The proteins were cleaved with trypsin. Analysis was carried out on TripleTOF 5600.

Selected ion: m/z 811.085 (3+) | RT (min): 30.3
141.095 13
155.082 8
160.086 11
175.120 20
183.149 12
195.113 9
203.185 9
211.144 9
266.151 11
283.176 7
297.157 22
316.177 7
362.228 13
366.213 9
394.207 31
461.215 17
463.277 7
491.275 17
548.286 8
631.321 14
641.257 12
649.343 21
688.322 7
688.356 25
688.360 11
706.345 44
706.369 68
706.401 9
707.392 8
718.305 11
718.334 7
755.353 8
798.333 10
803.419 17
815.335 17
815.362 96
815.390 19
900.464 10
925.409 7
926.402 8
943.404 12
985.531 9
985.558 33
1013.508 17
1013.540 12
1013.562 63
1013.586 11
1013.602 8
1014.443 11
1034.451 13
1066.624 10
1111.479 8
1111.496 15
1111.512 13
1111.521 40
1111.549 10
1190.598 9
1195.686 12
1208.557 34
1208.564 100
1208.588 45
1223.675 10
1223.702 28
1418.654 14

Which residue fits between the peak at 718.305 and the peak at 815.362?
A gap of 97.057 fits proline (P), residue mass 97.053.

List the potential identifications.
[iTRAQ8plex]-GEGTGPPLPLPPAQPGAEGGGDR
Confidence in the match: 99%

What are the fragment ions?
int(GP) at 155.082, y1 at 175.120, int(PL-CO) at 183.149, int(PP) at 195.113, int(PL) at 211.144, int(PPA) at 266.151, int(PAQ) at 297.157, b1 at 362.228, int(PPAQ) at 394.207, y5 at 461.215, a2 at 463.277, b2 at 491.275, int(PPAQPG) at 548.286, b4 at 649.343, b5-H2O at 688.356, b5 at 706.369, y8 at 718.305, y9-NH3 at 798.333, b6 at 803.419, y9 at 815.362, b7 at 900.464, y10-H2O at 925.409, y10-NH3 at 926.402, a8 at 985.558, b8 at 1013.562, y11 at 1014.443, y12 at 1111.512, y13 at 1208.564, b10 at 1223.702

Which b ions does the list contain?
b1, b2, b4, b5, b6, b7, b8 and b10.

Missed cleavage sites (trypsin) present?
Count: 0.

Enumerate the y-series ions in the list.
y1, y5, y8, y9, y11, y12 and y13.

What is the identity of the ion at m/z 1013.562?
The peak at m/z 1013.562 comes from b8, that is, the first 8 residues (GEGTGPPL), charge 1+.